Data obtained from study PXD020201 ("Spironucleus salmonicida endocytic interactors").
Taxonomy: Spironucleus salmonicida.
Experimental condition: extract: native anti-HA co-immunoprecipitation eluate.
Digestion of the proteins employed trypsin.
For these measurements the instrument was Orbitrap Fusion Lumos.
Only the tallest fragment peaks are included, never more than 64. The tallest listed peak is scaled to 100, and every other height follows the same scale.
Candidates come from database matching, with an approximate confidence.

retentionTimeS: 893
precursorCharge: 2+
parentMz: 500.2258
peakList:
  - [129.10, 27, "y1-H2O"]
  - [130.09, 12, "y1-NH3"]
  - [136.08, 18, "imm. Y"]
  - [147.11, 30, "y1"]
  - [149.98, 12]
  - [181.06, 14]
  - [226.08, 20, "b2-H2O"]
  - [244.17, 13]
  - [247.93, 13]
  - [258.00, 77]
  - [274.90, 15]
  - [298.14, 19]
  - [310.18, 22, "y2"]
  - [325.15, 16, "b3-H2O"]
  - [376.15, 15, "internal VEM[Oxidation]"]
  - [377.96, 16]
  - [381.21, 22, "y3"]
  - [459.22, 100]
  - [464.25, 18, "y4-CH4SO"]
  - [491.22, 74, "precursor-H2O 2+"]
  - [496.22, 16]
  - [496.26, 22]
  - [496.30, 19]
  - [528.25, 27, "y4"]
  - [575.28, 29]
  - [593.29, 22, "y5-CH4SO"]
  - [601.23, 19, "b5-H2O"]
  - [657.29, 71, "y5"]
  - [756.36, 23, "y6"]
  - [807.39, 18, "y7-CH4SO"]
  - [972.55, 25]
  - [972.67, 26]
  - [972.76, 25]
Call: QDVEM[Oxidation]AYK
Assignment confidence: 0.99
PTMs: oxidation on M5
Chemical formula: C42H66N10O16S
Calculated mass: 998.4379 Da
Intensity explained: 51%
Cleavages seen: 6 of 7
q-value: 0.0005
Protein's organism: Spironucleus salmonicida